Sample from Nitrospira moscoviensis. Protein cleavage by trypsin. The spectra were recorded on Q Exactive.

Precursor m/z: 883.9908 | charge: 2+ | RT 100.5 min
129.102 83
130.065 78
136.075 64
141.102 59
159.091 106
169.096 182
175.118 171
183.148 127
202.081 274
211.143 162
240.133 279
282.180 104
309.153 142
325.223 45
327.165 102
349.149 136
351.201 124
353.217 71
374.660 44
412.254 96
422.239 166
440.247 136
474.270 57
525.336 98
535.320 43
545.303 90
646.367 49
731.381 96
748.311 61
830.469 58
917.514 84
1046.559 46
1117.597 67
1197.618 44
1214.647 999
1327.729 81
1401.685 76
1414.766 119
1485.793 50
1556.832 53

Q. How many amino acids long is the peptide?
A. 17 residues.

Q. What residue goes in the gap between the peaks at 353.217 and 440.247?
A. It works out to 87.030, which fits serine (S) (residue mass 87.032).

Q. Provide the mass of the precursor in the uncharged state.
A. 1765.967 Da, where the mass equals 2 times (m/z − 1.00728).

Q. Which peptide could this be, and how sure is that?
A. LPAASLPAESAITAWLR
Est. probability: 99%

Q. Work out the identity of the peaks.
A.
141.102: int(PA-CO)
159.091: immonium W
169.096: int(PA)
175.118: y1
183.148: a2
211.143: b2
240.133: int(PAA)
282.180: b3
325.223: a4
327.165: int(PAAS)
353.217: b4
412.254: a5
422.239: b5-H2O
440.247: b5
535.320: b6-H2O
646.367: y5
917.514: y8
1046.559: y9
1117.597: y10
1197.618: y11-NH3
1214.647: y11
1327.729: y12
1414.766: y13
1485.793: y14
1556.832: y15